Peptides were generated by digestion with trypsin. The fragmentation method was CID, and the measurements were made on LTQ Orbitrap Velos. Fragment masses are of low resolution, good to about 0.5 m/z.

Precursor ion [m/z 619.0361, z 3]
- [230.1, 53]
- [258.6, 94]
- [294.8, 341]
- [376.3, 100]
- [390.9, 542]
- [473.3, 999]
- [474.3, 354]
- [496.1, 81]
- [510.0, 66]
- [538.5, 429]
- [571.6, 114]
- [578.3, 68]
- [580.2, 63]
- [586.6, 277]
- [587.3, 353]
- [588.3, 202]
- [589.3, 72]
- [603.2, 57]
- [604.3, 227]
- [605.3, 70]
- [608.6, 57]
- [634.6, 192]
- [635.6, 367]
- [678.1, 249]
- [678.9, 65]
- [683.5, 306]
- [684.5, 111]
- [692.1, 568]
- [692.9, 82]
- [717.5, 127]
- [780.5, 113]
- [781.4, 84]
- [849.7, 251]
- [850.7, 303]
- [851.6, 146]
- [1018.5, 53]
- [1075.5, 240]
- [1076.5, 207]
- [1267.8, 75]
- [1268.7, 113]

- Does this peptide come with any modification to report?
  Yes, as follows: a TMT 6/10/11-plex tag on the N-terminus and a TMT 6/10/11-plex tag on K13.

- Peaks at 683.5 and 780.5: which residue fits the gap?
  The gap amounts to 97.0; the matching residue is proline (P) at residue mass 97.1.

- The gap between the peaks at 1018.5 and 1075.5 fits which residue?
  A residue mass of 57.0, that of glycine (G), matches the observed gap of 57.0.

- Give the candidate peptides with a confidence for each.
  {"[+229.1629]-SRDVPSFGPPIPK[+229.1629]": "firm, 99%"}

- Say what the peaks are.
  {"y(1)": 376.3, "y(4)": 683.5, "y(5)": 780.5, "y(5)++": 390.9, "y(10)": 1267.8, "y(10)++": 634.6, "b(3)++": 294.8, "b(7)": 1018.5, "b(7)++": 510.0, "b(8)": 1075.5, "b(8)++": 538.5, "b(10)++": 635.6, "y(2) or b(2)": 473.3, "y(11)++ or b(11)++": 692.1, "y(4) isotope": 684.5, "b(8) isotope": 1076.5}

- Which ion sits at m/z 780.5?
  m/z 780.5, ion y(5), the last 5 residues (PPIPK), charge 1+.

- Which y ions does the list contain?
  y1, y4, y5 and y10.

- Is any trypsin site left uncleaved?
  1, namely after R2.

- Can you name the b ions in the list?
  b3, b7, b8 and b10.